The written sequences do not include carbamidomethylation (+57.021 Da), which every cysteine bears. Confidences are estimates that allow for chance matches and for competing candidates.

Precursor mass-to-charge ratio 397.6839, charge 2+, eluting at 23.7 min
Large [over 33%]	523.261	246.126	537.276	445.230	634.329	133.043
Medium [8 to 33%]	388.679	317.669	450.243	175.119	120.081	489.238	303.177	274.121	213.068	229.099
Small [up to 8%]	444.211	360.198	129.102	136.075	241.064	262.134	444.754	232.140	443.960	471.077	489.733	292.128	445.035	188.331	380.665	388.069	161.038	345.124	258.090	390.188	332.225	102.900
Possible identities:
- CIMSGAR: moderate
Measured neutral mass: 793.353 Da
Annotation: 133.043: a1; 175.119: y1; 246.126: a2; 274.121: b2; 303.177: y3; 317.669: y6 2+; 388.679: precursor-H2O 2+; 634.329: y6

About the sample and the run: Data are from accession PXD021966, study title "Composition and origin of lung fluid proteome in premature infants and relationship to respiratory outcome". Organism(s): Homo sapiens. Experimental condition: material: tracheal aspirate; clinical group: intubated premature infant with lung injury. Proteins were subjected to digestion with trypsin. Mass spectrometer: Q Exactive. Fragmentation method: HCD.